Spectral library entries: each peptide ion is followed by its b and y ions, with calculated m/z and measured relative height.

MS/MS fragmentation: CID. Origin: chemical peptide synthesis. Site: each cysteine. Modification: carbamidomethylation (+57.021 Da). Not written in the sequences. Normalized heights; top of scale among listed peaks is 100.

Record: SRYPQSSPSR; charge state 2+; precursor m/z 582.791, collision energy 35
[
175.119  5.9 (y1)
244.140  24.3 (b2)
262.151  1.3 (y2)
267.138  0.2 (y5++)
316.661  0.6 (b5++)
331.167  0.9 (y6++)
359.204  10.4 (y3)
360.177  2.6 (b6++)
379.693  18.3 (y7++)
403.693  1.0 (b7++)
407.204  13.1 (b3)
446.236  10.3 (y4)
461.225  15.2 (y8++)
495.736  0.6 (b9++)
504.257  1.7 (b4)
533.268  19.4 (y5)
539.275  6.1 (y9++)
632.315  13.8 (b5)
661.326  8.4 (y6)
719.347  9.7 (b6)
758.379  100.0 (y7)
806.379  35.3 (b7)
903.432  4.0 (b8)
921.442  62.6 (y8)
990.464  19.4 (b9)
1077.544  0.1 (y9)
]

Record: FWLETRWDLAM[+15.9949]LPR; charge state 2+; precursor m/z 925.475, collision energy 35
[
272.172  2.3 (y2)
334.155  3.8 (b2)
385.256  3.4 (y3)
416.223  0.2 (y7++)
447.239  1.4 (b3)
509.263  0.4 (y8++)
510.259  0.4 (b7++)
532.291  1.8 (y4)
567.772  1.1 (b8++)
576.282  1.9 (b4)
587.313  1.6 (y9++)
603.328  3.8 (y5)
624.314  1.2 (b9++)
637.837  20.4 (y10++)
659.833  1.4 (b10++)
677.329  1.5 (b5)
702.359  2.6 (y11++)
716.412  57.7 (y6)
733.350  2.4 (b11++)
758.901  4.3 (y12++)
831.439  5.8 (y7)
833.430  9.9 (b6)
838.419  0.8 (b13++)
851.940  7.6 (y13++)
1017.519  10.9 (y8)
1019.510  3.4 (b7)
1134.537  100.0 (b8)
1173.620  0.5 (y9)
1247.621  5.4 (b9)
1318.658  3.8 (b10)
1403.710  0.7 (y11)
1465.693  2.4 (b11)
1516.794  1.2 (y12)
1578.777  4.4 (b12)
1675.830  0.9 (b13)
]

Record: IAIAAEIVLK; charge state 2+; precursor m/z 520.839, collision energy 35
[
147.113  0.4 (y1)
185.128  33.0 (b2)
260.197  9.1 (y2)
298.213  23.0 (b3)
301.200  0.2 (y5++)
336.718  0.1 (y6++)
359.265  9.0 (y3)
369.250  19.8 (b4)
372.237  0.2 (y7++)
428.779  54.8 (y8++)
440.287  8.8 (b5)
464.297  2.6 (y9++)
472.349  6.8 (y4)
569.329  5.4 (b6)
601.392  17.2 (y5)
672.429  50.3 (y6)
682.413  6.2 (b7)
743.466  73.6 (y7)
781.482  15.1 (b8)
856.550  100.0 (y8)
894.566  10.3 (b9)
927.587  8.0 (y9)
]

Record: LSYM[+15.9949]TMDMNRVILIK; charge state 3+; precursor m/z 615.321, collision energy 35
[
187.144  1.2 (y3++)
201.123  12.9 (b2)
260.197  4.1 (y2)
293.220  0.2 (y5++)
364.187  0.7 (b3)
371.271  2.4 (y6++)
373.281  3.2 (y3)
428.292  2.9 (y7++)
486.365  10.0 (y4)
493.813  17.1 (y8++)
511.222  4.4 (b4)
551.326  13.4 (y9++)
585.433  5.6 (y5)
616.846  0.3 (y10++)
630.265  2.8 (b10++)
667.370  32.7 (y11++)
679.799  2.7 (b11++)
736.341  4.5 (b12++)
740.888  21.3 (y12++)
741.535  27.0 (y6)
743.310  3.9 (b6)
792.883  2.7 (b13++)
822.419  100.0 (y13++)
849.425  2.5 (b14++)
855.577  4.1 (y7)
858.337  14.5 (b7)
865.936  74.9 (y14++)
986.618  2.6 (y8)
1101.645  22.0 (y9)
1103.421  1.8 (b9)
1471.674  0.3 (b12)
]

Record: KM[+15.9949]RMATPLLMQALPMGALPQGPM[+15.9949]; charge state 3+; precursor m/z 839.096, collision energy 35
[
263.106  31.1 (y2)
317.662  1.1 (b5++)
320.127  12.9 (y3)
432.239  6.9 (b3)
448.186  2.3 (y4)
473.254  10.4 (b8++)
545.239  65.0 (y5)
563.279  0.9 (b4)
595.316  20.8 (b10++)
634.316  4.8 (b5)
658.323  18.1 (y6)
659.346  27.3 (b11++)
694.864  30.6 (b12++)
729.360  25.8 (y7)
735.364  13.1 (b6)
751.406  95.0 (b13++)
786.381  32.0 (y8)
799.933  24.5 (b14++)
832.417  3.9 (b7)
865.453  11.3 (b15++)
893.964  10.8 (b16++)
917.422  10.0 (y9)
929.482  14.4 (b17++)
945.501  4.0 (b8)
986.024  100.0 (b18++)
1014.475  50.3 (y10)
1034.551  7.7 (b19++)
1058.585  7.3 (b9)
1098.580  66.0 (b20++)
1120.575  10.2 (y21++)
1127.559  56.0 (y11)
1175.617  15.4 (b22++)
1189.625  7.6 (b10)
1198.596  8.9 (y12)
1317.684  2.6 (b11)
1326.654  10.7 (y13)
1457.695  4.7 (y14)
1729.898  1.0 (b15)
1780.916  1.2 (y17)
]

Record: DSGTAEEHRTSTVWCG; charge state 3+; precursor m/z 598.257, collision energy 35
[
203.066  5.3 (b2)
236.070  14.1 (y2)
260.088  3.9 (b3)
361.135  3.8 (b4)
414.162  1.8 (b8++)
422.149  17.5 (y3)
432.173  1.8 (b5)
483.727  2.1 (y8++)
492.212  2.2 (b9++)
521.218  4.8 (y4)
542.736  7.6 (b10++)
552.256  16.3 (y9++)
561.215  12.1 (b6)
586.252  53.2 (b11++)
616.777  5.0 (y10++)
622.265  0.5 (y5)
636.776  3.7 (b12++)
681.299  5.4 (y11++)
686.310  55.1 (b13++)
690.258  2.0 (b7)
716.817  24.8 (y12++)
767.341  11.0 (y13++)
779.350  100.0 (b14++)
795.852  99.6 (y14++)
810.345  4.4 (y7)
827.317  1.1 (b8)
839.368  4.4 (y15++)
859.365  19.2 (b15++)
966.446  1.2 (y8)
983.418  0.4 (b9)
1084.465  0.1 (b10)
]

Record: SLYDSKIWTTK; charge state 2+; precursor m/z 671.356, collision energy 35
[
201.123  3.3 (b2)
248.160  4.2 (y2)
324.689  0.1 (y5++)
349.208  8.6 (y3)
364.187  2.7 (b3)
388.737  0.9 (y6++)
404.216  0.1 (b7++)
432.253  15.9 (y7++)
479.214  3.7 (b4)
489.766  7.5 (y8++)
497.256  0.8 (b8++)
535.287  23.3 (y4)
547.779  0.3 (b9++)
566.246  4.0 (b5)
571.298  100.0 (y9++)
598.303  1.8 (b10++)
627.840  9.3 (y10++)
648.372  20.8 (y5)
694.341  3.2 (b6)
776.466  10.8 (y6)
807.425  12.5 (b7)
863.499  30.5 (y7)
978.525  31.4 (y8)
993.504  6.2 (b8)
1094.552  3.6 (b9)
1141.589  31.8 (y9)
1195.599  3.5 (b10)
1254.673  0.1 (y10)
]

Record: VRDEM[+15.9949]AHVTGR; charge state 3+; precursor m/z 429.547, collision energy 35
[
167.098  0.1 (y3++)
175.119  1.9 (y1)
186.106  0.5 (b3++)
232.140  0.2 (y2)
256.177  0.8 (b2)
285.161  3.1 (y5++)
320.680  1.1 (y6++)
324.145  1.3 (b5++)
333.188  6.7 (y3)
359.663  1.2 (b6++)
371.204  4.0 (b3)
394.198  1.8 (y7++)
458.719  1.4 (y8++)
477.727  2.5 (b8++)
500.246  1.2 (b4)
516.232  3.0 (y9++)
528.251  10.7 (b9++)
556.761  5.3 (b10++)
569.315  1.7 (y5)
594.283  100.0 (y10++)
640.353  0.1 (y6)
647.282  0.8 (b5)
718.319  1.1 (b6)
787.388  0.1 (y7)
916.431  0.1 (y8)
]

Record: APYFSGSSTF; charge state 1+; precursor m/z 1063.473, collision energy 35
[
332.160  10.7 (b3)
354.166  3.4 (y3)
441.198  4.6 (y4)
479.229  51.9 (b4)
498.219  4.9 (y5)
566.261  61.0 (b5)
585.251  48.9 (y6)
623.282  47.3 (b6)
710.314  67.0 (b7)
732.320  100.0 (y7)
797.346  44.2 (b8)
895.383  37.3 (y8)
898.394  73.7 (b9)
992.436  50.9 (y9)
]

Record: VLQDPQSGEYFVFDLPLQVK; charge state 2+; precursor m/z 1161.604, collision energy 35
[
341.218  1.1 (b3)
374.240  2.8 (y3)
456.245  6.8 (b4)
487.324  1.5 (y4)
553.298  0.9 (b5)
584.377  64.0 (y5)
603.350  0.4 (y10++)
681.357  4.9 (b6)
697.461  37.4 (y6)
749.403  0.5 (y12++)
768.389  7.4 (b7)
812.488  26.0 (y7)
821.430  0.3 (y14++)
825.410  4.7 (b8)
885.459  1.0 (y15++)
933.985  100.0 (y16++)
954.453  19.4 (b9)
959.556  81.3 (y8)
1058.625  38.9 (y9)
1112.070  2.7 (y19++)
1117.516  23.4 (b10)
1205.693  40.2 (y10)
1264.584  20.9 (b11)
1363.653  39.6 (b12)
1368.756  39.0 (y11)
1497.799  12.5 (y12)
1510.721  13.9 (b13)
1554.820  26.6 (y13)
1625.748  15.9 (b14)
1641.852  20.3 (y14)
1738.832  40.5 (b15)
1769.911  2.1 (y15)
1835.885  1.1 (b16)
1866.964  24.4 (y16)
1948.969  2.9 (b17)
1981.991  8.8 (y17)
]